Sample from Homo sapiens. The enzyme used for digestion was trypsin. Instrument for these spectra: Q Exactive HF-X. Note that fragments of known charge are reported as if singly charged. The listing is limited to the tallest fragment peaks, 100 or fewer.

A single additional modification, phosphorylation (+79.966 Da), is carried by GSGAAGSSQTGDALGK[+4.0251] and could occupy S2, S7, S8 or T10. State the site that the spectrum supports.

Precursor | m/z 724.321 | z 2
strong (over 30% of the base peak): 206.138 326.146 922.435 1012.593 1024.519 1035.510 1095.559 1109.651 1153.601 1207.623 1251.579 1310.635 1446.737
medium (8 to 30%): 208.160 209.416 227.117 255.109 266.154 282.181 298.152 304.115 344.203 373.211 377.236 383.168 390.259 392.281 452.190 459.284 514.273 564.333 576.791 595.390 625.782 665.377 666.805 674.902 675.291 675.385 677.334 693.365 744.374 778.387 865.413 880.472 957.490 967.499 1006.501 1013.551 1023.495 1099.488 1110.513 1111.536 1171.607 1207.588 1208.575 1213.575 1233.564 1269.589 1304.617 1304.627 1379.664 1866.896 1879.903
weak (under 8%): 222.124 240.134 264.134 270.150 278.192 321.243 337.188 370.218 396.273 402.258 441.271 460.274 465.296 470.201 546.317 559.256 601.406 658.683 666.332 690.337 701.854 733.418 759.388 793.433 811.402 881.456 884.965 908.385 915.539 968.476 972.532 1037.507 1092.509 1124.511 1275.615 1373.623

The assignment to S2 agrees with y10 at 967.499, y11 at 1024.519 and y12 at 1095.559, while the assignment to S7 does not. Ion evidence (y9 at 880.472, y11 at 1024.519 and y12 at 1095.559) fits S2, not S8. Ion evidence (y9 at 880.472, y11 at 1024.519 and y12 at 1095.559) fits S2, not T10. Site assignment: S2 (GS[+79.9663]GAAGSSQTGDALGK[+4.0251]).

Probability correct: 99%
Fragment ions: 208.160 y2, 255.109 b4-H3PO4, 321.243 y3, 326.146 b5-H3PO4, 383.168 b6-H3PO4, 392.281 y4, 470.201 b7-H3PO4, 546.317 y6-H2O, 564.333 y6, 665.377 y7, 793.433 y8, 880.472 y9, 967.499 y10, 1006.501 y11-H2O, 1024.519 y11, 1095.559 y12